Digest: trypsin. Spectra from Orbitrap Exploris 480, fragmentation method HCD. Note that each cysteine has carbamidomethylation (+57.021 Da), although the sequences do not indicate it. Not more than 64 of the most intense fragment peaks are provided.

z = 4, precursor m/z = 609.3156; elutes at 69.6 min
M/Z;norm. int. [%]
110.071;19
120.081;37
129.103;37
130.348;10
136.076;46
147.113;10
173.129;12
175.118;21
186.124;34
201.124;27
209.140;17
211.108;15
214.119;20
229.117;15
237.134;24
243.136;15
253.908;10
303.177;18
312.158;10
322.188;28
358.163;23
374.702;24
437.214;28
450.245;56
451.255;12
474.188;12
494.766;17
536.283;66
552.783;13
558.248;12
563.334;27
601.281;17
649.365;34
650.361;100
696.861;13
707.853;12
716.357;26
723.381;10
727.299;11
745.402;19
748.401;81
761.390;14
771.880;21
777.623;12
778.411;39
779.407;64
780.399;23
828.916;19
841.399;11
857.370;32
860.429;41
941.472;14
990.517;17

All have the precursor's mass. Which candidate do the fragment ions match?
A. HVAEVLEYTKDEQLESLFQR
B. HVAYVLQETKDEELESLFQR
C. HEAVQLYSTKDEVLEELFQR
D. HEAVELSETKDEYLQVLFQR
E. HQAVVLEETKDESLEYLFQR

Answer: A (HVAEVLEYTKDEQLESLFQR).

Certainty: 0.99
Identified fragments: y5 650.361; b5 536.283; y6 779.407; y3 450.245; immonium Y 136.076; b7 778.411; immonium F 120.081; b6 649.365; b4 437.214; y4 563.334; internal SL 201.124; b2 237.134; y1 175.118; b13++ 771.880; y13++ 828.916; immonium H 110.071; y2 303.177; y16-H2O++ 990.517; a2 209.140; internal EV 229.117; internal LE 243.136; internal EV-H2O 211.108; b8 941.472; y6-H2O 761.390; y11++ 696.861; internal SL-CO 173.129; b12++ 707.853